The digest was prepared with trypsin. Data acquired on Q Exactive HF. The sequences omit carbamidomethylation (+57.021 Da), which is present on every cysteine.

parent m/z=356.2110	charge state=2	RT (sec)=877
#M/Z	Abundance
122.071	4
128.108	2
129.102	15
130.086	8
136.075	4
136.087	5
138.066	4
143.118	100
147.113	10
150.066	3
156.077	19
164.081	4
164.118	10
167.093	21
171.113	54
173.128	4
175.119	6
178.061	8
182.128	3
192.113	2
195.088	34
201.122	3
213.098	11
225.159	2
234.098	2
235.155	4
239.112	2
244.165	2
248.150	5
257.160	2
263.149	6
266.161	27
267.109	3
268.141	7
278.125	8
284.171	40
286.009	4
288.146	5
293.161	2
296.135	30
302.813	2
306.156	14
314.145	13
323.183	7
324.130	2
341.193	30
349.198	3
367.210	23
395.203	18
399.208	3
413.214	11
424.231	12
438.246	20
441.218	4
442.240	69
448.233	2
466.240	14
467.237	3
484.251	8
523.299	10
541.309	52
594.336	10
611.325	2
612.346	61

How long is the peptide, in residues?
It contains 7 residues.

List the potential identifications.
VAVTGHK [0.99]

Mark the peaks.
| m/z | ion |
|---|---|
| 147.113 | y1 |
| 284.171 | y2 |
| 341.193 | y3 |
| 442.240 | y4 |
| 541.309 | y5 |
| 612.346 | y6 |
| 171.113 | b2 |
| 129.102 | y1-H2O |
| 130.086 | y1-NH3 |
| 266.161 | y2-H2O |
| 323.183 | y3-H2O |
| 424.231 | y4-H2O |
| 523.299 | y5-H2O |
| 594.336 | y6-H2O |
| 143.118 | a2 |
| 167.093 | internal-GH-CO |
| 173.128 | internal-VT-CO |
| 195.088 | internal-GH |
| 201.122 | internal-VT |
| 278.125 | internal-TGH-H2O |
| 296.135 | internal-TGH |
| 395.203 | internal-VTGH |

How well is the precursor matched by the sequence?
Using the theoretical m/z of 356.2110, one obtains an error of -0.1 ppm.

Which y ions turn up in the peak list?
y1, y2, y3, y4, y5 and y6.